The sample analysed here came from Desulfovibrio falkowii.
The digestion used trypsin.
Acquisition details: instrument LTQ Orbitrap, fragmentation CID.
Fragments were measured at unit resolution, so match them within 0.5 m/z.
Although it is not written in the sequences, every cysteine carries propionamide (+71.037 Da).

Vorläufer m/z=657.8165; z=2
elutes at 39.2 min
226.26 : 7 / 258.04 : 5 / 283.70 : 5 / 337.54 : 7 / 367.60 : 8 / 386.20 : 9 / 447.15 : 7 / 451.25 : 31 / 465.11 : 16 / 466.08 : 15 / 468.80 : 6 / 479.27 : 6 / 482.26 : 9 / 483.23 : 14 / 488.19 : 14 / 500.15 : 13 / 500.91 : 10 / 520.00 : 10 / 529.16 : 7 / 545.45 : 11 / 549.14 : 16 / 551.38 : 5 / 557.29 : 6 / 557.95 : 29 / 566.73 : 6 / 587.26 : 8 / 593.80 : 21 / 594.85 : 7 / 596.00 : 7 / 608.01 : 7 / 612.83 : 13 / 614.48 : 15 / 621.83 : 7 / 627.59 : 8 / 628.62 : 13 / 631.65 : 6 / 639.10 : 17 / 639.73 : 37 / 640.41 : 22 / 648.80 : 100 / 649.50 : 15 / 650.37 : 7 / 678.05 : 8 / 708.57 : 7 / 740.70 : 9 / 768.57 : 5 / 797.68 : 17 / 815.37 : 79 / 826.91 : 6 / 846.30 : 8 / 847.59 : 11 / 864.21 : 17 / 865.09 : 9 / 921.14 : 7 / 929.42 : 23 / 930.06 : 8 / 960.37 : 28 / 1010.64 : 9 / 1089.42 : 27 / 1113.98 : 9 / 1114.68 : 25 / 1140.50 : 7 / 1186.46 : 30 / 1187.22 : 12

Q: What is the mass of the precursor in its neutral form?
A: 1313.618 Da, the result of (m/z minus 1.00728) times 2.

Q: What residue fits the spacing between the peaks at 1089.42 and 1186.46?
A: The interval measures 97.04 and matches proline (P), residue mass 97.05.

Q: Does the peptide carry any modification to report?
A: Negative.

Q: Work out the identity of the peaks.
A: 451.25 [y3], 545.45 [y9++], 549.14 [y4-NH3], 557.29 [b5-H2O], 593.80 [y10++], 648.80 [p-H2O++], 846.30 [b8-H2O], 864.21 [b8], 865.09 [b8 M+1], 960.37 [y8], 1089.42 [y9], 1140.50 [b10], 1186.46 [y10]

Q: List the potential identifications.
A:
1. KPEGYSSDYLR [firm]

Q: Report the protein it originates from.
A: Basic amino acid ABC transporter substrate-binding protein (Defa_19490, A0ABQ0EA18), residues 44 to 54.